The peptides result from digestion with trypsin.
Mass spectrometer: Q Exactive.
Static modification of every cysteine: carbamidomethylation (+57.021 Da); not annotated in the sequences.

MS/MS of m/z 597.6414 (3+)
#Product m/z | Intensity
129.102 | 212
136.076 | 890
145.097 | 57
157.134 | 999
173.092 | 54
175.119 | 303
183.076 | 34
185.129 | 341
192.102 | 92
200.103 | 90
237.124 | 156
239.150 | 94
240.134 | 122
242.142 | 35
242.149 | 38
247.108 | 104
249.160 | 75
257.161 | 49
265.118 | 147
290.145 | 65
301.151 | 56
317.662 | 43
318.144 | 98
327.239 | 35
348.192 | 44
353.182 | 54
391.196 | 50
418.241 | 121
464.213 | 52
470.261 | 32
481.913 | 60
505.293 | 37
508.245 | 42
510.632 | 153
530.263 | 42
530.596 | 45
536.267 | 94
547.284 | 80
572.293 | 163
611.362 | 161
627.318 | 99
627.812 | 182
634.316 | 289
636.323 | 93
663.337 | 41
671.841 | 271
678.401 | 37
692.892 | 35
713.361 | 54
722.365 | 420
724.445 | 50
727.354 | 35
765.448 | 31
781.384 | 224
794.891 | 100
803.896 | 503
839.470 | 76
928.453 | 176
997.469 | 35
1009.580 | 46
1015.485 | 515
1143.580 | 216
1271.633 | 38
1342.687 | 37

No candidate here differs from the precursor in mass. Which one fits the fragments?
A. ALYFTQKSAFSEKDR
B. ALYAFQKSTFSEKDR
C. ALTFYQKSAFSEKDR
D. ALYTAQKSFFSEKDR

Option D: ALYTAQKSFFSEKDR. Count the b and y ions that match: 12 for A, 12 for B, 10 for C and 21 for D.

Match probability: 99%
Peak annotations:
imm Y: 136.076
internal TA-CO: 145.097
a2+: 157.134
internal TA: 173.092
y1+: 175.119
b2+: 185.129
internal AQ: 200.103
internal YT-CO: 237.124
internal YT-H2O: 247.108
internal QK: 257.161
internal YT: 265.118
y2+: 290.145
internal TAQ: 301.151
y5++: 317.662
b3+: 348.192
y6++: 391.196
y3+: 418.241
internal YTAQ: 464.213
y12+++: 481.913
y8++: 508.245
y4-NH3+: 530.263
y13+++: 536.267
y4+: 547.284
y9++: 572.293
y10-H2O++: 627.318
y10-NH3++: 627.812
y5+: 634.316
y10++: 636.323
y11++: 671.841
y12-H2O++: 713.361
y12++: 722.365
y6+: 781.384
y13-H2O++: 794.891
y13++: 803.896
y7+: 928.453
y8-H2O+: 997.469
y8+: 1015.485
y9+: 1143.580
y10+: 1271.633
y11+: 1342.687
Probable co-eluting peptide: IAGIDLPPNKR, charge 2, m/z 597.35; its peaks: b3+ 242.149, b5+ 470.261, y5+ 611.362, y6+ 724.445, y7+ 839.470, y9+ 1009.580